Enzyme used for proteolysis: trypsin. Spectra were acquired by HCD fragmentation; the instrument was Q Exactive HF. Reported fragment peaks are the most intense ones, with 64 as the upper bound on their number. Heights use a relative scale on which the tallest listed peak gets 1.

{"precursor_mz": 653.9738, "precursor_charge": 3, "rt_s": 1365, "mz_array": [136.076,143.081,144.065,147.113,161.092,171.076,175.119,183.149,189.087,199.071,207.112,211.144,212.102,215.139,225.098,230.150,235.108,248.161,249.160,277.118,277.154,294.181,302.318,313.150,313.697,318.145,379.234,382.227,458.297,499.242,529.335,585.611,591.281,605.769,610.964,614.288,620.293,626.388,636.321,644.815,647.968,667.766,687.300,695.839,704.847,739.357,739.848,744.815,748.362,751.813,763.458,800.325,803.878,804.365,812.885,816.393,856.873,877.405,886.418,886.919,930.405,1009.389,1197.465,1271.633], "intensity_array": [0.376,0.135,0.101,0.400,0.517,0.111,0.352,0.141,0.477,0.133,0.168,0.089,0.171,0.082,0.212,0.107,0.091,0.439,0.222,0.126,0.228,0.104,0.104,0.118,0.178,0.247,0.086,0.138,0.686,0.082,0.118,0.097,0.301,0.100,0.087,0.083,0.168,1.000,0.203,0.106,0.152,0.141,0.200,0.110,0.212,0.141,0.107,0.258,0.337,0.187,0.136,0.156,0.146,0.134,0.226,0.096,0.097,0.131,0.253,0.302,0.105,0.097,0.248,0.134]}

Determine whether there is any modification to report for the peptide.
No modifications to list.

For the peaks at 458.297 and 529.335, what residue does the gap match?
The difference is 71.038, which corresponds to alanine (A), residue mass 71.037.

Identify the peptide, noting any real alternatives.
TSFESHTEYDHPAPITK
Probability: 0.99

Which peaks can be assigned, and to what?
626.388: y6, 458.297: y4, 161.092: a2, 189.087: b2, 248.161: y2, 147.113: y1, 136.076: imm(Y), 748.362: y13++, 886.919: y15++ isotope, 591.281: y15+++, 886.418: y15++, 1197.465: b10, 318.145: b3-H2O, 812.885: y14++, 225.098: int. SH, 704.847: y12++, 636.321: y11++, 751.813: b13++, 313.697: y6++, 207.112: int. SF-CO, 620.293: y16+++, 647.968: prec-H2O+++, 803.878: y14-H2O++, 667.766: b11++, 183.149: int. PI-CO, 739.357: y13-H2O++, 382.227: y7++, 804.365: y14-NH3++, 1271.633: y11, 877.405: y15-H2O++, 277.118: int. FE, 529.335: y5, 171.076: b2-H2O, 695.839: y12-H2O++, 230.150: y2-H2O, 739.848: y13-NH3++, 235.108: int. SF, 211.144: int. PI, 379.234: int. PAPI, 215.139: int. IT